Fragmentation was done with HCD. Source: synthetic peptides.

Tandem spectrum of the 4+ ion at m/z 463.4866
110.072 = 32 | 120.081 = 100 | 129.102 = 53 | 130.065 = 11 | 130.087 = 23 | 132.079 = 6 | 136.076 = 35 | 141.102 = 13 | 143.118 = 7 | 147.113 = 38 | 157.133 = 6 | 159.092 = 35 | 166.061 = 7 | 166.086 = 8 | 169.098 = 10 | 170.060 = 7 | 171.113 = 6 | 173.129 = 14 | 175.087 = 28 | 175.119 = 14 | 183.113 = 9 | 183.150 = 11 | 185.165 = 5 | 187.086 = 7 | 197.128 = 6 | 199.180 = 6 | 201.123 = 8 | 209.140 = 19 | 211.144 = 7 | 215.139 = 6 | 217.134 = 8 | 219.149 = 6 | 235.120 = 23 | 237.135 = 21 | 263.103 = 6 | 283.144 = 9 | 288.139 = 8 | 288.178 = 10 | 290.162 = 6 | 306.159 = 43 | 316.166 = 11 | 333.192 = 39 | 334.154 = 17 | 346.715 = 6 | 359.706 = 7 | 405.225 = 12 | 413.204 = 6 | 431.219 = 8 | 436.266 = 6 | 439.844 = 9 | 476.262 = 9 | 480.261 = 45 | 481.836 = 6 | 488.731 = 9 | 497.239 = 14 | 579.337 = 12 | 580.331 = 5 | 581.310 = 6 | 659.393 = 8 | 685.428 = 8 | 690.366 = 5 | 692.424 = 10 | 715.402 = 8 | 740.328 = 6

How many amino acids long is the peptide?
15 residues long.

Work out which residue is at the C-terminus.
That is lysine (K).

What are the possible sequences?
APHVAKYFDDQVFWK
Est. probability: 99%

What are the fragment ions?
110.07: H immonium | 120.08: F immonium | 129.10: y1-H2O | 130.09: y1-NH3 | 136.08: Y immonium | 141.10: a2 | 143.12: int. VA-CO | 147.11: y1 | 159.09: W immonium | 169.10: b2 | 171.11: int. VA | 209.14: int. HV-CO | 235.12: int. PH | 237.14: int. HV | 263.10: int. FD | 306.16: b3 | 316.17: y2-NH3 | 333.19: y2 | 334.15: int. FW | 405.23: b4 | 436.27: int. HVAK | 476.26: b5 | 480.26: y3 | 690.37: y5-NH3

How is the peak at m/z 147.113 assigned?
At m/z 147.113: y1, corresponding to the last residue (K), charge 1+.

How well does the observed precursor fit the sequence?
theoretical_mz=463.4861; error=+1.2 ppm.

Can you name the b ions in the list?
b2, b3, b4 and b5.